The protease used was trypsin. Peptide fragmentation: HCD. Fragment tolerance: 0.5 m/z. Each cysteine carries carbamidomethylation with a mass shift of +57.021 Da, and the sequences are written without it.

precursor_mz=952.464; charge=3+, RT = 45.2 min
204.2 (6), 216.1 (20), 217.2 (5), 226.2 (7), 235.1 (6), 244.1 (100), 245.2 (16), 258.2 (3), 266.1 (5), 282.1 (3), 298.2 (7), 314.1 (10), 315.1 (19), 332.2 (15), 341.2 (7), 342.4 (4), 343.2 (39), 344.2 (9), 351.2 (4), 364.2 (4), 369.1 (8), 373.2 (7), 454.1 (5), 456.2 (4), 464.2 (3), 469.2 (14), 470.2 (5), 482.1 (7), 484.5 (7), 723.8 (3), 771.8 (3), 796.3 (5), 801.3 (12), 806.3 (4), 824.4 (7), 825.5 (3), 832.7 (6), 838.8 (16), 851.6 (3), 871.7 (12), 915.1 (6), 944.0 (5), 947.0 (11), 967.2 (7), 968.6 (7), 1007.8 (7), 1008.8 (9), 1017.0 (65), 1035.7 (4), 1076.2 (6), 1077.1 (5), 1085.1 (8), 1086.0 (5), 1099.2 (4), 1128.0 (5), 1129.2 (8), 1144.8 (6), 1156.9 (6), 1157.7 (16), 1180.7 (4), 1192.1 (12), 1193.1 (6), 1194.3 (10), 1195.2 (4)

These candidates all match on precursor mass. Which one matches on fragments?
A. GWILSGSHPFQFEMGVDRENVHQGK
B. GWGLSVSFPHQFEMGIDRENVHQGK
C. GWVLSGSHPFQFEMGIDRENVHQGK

C, GWVLSGSHPFQFEMGIDRENVHQGK.

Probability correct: 99%
Assignments:
  204.2 y2
  216.1 a2
  235.1 y4^2
  244.1 b2
  314.1 y3-H2O
  315.1 y3-NH3 or a3
  332.2 y3
  343.2 b3
  456.2 b4
  469.2 y4
  470.2 y4 13C
  824.4 b8
  825.5 b8 13C
  838.8 y22^3
  871.7 y23^3
  1085.1 y18^2
  1144.8 b20^2
  1194.3 b21^2